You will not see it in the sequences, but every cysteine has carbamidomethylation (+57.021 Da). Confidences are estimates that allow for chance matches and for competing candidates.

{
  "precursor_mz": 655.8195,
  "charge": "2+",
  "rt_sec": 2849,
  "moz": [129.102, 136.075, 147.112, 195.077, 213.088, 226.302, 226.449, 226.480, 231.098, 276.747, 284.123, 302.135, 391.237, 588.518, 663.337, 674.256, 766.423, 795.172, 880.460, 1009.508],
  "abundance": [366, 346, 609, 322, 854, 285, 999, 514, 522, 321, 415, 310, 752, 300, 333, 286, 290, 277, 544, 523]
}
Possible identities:
* (+27.99)-TTAENEFVMLK (confidence 85%)
Chemical formula: C57H91N13O20S
Monoisotopic mass: 1309.6224 Da
Mass error: +1.6 ppm
Source protein: Keratin, type II cytoskeletal 5 (KRT5, P13647)
Location: 266-276
Precursor neutral mass: 1309.624 Da
Residues whose order the peaks leave open: T1-T2, F7-V8, M9-L10
What each peak is:
129.10: y1-H2O
147.11: y1
213.09: b2-H2O
231.10: b2
284.12: b3-H2O
302.14: b3
391.24: y3
674.26: b6
766.42: y6
880.46: y7
1009.51: y8

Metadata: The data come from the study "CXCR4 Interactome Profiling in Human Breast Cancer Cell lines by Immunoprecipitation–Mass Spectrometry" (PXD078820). The material is from Homo sapiens. Conditions of this sample: material: breast cancer cells; treatment: IgG control immunoprecipitation. Digestion enzyme: trypsin. How were the spectra acquired? On Q Exactive HF, using HCD.